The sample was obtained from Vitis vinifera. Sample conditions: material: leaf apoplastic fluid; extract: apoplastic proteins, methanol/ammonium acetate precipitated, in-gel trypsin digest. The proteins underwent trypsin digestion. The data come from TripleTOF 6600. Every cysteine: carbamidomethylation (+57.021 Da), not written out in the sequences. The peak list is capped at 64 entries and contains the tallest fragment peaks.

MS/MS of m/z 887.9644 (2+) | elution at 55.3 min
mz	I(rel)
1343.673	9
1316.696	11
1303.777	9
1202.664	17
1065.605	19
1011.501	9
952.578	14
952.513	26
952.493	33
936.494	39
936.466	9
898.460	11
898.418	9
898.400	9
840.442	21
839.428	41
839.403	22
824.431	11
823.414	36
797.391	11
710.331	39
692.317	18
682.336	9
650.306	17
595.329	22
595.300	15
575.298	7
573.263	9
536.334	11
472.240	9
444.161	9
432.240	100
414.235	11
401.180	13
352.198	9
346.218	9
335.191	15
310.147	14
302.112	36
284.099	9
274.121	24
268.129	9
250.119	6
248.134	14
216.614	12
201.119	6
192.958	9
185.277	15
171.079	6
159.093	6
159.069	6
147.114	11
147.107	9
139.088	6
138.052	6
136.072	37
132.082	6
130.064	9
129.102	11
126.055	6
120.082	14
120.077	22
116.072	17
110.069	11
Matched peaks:
y1 147.114
y3 335.191
y4 432.240
y5 595.300
y7 839.428
y8 952.513
y9 1065.605
y10 1202.664
b2 302.112
b3 401.180
b5 573.263
b6 710.331
b7 823.414
b8 936.494
b11 1343.673
y1-H2O 129.102
y4-H2O 414.235
b2-H2O 284.099
b6-H2O 692.317
a2 274.121
a6 682.336
internal-ATH 310.147
internal-THI 352.198
imm. H 110.069
imm. F 120.082
imm. W 159.093
b7 iso1 824.431
y7 iso1 840.442
Interpretation: DWVATHILPFYPSTK - 0.99
Modified residues: none
Molecular formula: C86H123N19O22
Calculated mass: 1773.9090 Da
Error: +3.0 ppm
Intensity explained: 58%
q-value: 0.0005
Residues whose order the peaks leave open: D1-W2, A4-T5, P9-F10, S13-T14